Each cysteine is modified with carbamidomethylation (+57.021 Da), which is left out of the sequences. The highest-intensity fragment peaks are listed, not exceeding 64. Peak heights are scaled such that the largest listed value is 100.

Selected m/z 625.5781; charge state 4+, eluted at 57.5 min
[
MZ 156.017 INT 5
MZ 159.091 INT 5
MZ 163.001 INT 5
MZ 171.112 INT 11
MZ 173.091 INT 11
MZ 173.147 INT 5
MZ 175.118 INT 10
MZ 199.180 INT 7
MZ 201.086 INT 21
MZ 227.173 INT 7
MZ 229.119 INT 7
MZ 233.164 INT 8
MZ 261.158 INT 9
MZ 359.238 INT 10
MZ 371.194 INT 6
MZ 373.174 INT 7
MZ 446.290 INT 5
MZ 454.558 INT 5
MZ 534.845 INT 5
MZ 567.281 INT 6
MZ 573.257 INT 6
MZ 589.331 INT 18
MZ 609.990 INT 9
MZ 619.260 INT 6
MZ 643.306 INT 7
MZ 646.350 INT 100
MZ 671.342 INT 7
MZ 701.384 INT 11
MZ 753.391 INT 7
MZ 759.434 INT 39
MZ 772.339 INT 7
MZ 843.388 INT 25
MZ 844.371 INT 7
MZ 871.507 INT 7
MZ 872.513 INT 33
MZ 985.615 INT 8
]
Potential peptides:
#1 AEATDVANAVLDGTDAILLGAETLR, 0.90
Mods: none; Theoretical neutral mass: 2498.2864 Da; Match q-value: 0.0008; Precursor neutral mass: 2498.283 Da
Assigned peaks: int(VA) at 171.112, a2 at 173.091, y1 at 175.118, int(IL-CO) at 199.180, b2 at 201.086, int(IL) at 227.173, int(LD) at 229.119, int(LGAE) at 371.194, b4 at 373.174, y5 at 589.331, y6 at 646.350, y7 at 759.434, b8 at 772.339, b9 at 843.388, y8 at 872.513, y9 at 985.615

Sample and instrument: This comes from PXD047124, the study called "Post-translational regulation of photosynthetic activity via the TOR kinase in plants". This one is from Nicotiana benthamiana. Sample conditions: material: leaf; treatment: biotin labelling; time: 30 min; extract: streptavidin enrichment of biotinylated proteins. enzyme=trypsin. Setup: Q Exactive, HCD.